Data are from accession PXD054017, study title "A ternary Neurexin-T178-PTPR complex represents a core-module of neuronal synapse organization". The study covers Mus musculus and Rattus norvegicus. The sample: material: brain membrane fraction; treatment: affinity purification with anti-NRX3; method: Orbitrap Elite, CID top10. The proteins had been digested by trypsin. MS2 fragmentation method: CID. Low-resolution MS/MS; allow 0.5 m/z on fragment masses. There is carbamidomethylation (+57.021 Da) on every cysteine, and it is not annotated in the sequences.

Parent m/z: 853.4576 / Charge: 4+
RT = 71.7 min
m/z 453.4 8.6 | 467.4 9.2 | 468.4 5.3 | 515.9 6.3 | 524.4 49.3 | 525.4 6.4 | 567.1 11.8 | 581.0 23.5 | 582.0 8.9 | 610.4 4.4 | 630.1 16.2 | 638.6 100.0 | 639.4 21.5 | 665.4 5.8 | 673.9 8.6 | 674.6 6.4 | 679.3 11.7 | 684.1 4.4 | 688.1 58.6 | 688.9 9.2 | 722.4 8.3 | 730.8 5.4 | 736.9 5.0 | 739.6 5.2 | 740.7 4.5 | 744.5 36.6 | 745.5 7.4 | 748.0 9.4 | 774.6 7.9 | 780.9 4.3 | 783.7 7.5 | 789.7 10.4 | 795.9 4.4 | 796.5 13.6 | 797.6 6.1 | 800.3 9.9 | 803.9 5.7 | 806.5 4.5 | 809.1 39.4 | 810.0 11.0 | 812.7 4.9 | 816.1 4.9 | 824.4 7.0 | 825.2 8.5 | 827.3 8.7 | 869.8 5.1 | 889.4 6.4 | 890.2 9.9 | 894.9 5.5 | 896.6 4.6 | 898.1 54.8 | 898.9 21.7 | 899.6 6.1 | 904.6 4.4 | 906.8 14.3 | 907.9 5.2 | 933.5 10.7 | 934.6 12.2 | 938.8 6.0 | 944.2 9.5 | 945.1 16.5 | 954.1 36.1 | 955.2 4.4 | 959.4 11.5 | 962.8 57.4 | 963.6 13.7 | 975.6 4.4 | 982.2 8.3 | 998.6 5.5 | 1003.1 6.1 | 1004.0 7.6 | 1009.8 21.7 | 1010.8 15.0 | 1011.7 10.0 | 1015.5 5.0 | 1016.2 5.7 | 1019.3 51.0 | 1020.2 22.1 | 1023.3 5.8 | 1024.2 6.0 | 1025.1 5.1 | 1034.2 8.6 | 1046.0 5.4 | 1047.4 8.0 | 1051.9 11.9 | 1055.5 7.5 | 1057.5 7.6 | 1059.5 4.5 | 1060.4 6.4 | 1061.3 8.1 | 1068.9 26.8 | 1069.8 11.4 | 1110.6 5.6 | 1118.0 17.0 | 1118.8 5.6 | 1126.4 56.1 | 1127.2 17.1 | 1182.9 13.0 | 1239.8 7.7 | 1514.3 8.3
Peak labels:
- 748.0: y13++
- 869.8: y15++
- 898.1: y16++
- 962.8: y17++
- 1019.3: y18++
- 1068.9: y19++
- 1126.4: y20++
- 1182.9: y21++
- 1239.8: y22++
- 934.6: y25+++
- 610.4: b5
- 796.5: b7
- 933.5: b8
- 467.4: b8++
- 1047.4: b9
- 524.4: b9++
- 581.0: b10++
- 638.6: b11++
- 688.1: b12++
- 744.5: b13++
- 809.1: b14++
- 959.4: b17++
- 797.6: b7 iso1
Candidate sequences: {"IQVRLGEHNIN[Deamidated]VLEGNEQFIDAANIIKHPK": "90%", "IQVRLGEHN[Deamidated]INVLEGNEQFIDAANIIKHPK": "5%"}
Positional isomers that this scan does not fully resolve.
Formula: C151H244N44O46; Error: -2.7 ppm; Bonds covered: 11 of 29; Taxon: Mus musculus; Neutral mass: 3409.801 Da; Stretches of unproven order: I1-L5, G6-E7, N16-E17, Q18-K30